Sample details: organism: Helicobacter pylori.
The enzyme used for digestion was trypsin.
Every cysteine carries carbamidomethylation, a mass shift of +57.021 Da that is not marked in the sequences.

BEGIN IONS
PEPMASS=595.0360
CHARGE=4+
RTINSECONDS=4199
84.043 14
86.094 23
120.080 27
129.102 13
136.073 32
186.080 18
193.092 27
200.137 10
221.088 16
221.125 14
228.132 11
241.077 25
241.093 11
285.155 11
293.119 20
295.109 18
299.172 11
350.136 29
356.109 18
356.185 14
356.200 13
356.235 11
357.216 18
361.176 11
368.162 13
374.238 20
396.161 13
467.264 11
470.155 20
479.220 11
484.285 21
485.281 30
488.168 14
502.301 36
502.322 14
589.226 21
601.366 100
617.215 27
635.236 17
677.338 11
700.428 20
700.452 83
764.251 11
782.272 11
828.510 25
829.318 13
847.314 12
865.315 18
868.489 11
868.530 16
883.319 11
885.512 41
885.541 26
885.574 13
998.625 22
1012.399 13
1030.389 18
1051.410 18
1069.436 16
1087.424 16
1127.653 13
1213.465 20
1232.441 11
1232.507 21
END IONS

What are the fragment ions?
374.238: y(3) +QVK; 502.301: y(4) +Q; 601.366: y(5) +V; 700.428: y(6) +V; 828.510: y(7) +Q; 885.512: y(8) +G; 998.625: y(9) +L; 1127.653: y(10) +E; 488.168: b(5); 635.236: b(6) +F; 782.272: b(7) +M[+15.9949]; 883.319: b(8) +T; 1030.389: b(9) +F; 1087.424: b(10) +G; 129.102: y(1)-H2O; 357.216: y(3)-NH3; 485.281: y(4)-NH3; 868.489: y(8)-NH3; 356.109: b(3)-H2O; 470.155: b(5)-H2O; 617.215: b(6)-H2O; 764.251: b(7)-H2O; 865.315: b(8)-H2O; 1232.441: b(11)-H2O; 285.155: internal GQV; 299.172: internal LGQ; 350.136: internal GYE; 368.162: internal FGY; 396.161: internal FM[+15.9949]T; 86.094: immonium L/I; 120.080: immonium F

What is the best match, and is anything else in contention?
EEDGGFM[+15.9949]TFGYELGQVVQQVK
Certainty: 99%
Runners-up: none in contention

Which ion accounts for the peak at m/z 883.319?
m/z 883.319 is identified as b(8), representing the first 8 residues (EEDGGFMT), charge 1+.